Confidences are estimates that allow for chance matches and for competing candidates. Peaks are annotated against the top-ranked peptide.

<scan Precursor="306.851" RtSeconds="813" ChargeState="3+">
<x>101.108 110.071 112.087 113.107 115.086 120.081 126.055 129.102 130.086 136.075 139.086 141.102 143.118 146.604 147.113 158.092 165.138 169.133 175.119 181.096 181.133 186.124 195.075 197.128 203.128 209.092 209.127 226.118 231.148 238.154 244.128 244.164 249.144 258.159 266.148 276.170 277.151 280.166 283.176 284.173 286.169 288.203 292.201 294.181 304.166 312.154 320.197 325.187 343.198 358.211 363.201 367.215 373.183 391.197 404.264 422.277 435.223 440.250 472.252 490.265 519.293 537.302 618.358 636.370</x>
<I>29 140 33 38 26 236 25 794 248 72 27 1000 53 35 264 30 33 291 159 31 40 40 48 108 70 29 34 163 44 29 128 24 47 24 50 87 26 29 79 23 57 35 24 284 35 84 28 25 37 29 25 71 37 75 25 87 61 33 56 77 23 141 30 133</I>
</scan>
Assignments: 101.108 K immonium, 120.081 F immonium, 129.102 y1-H2O, 130.086 y1-NH3, 147.113 y1, 203.128 y3-NH3^2+, 266.148 b2-NH3, 276.170 y2-H2O, 277.151 y2-NH3, 283.176 b2, 294.181 y2, 312.154 internal-PVD, 343.198 internal-VDK, 358.211 y6-H2O^2+, 367.215 y6^2+, 391.197 internal-DKF, 404.264 y3-H2O, 422.277 y3, 440.250 internal-PVDK, 490.265 internal-VDKF, 519.293 y4-H2O, 537.302 y4, 618.358 y5-H2O, 636.370 y5
Ranking:
* K[Carbamidomethyl]PVDKFK (50%)
* [Carbamidomethyl]-KPVDKFK (40%)
Too few site-determining ions to place the modification firmly.
Measured neutral mass: 917.531 Da

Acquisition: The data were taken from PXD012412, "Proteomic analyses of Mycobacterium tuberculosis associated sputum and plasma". Species in the dataset: Mycobacterium tuberculosis and Homo sapiens. Conditions of this sample: extract: FASP tryptic digest. Digest: trypsin. Acquisition details: instrument Q Exactive, fragmentation HCD.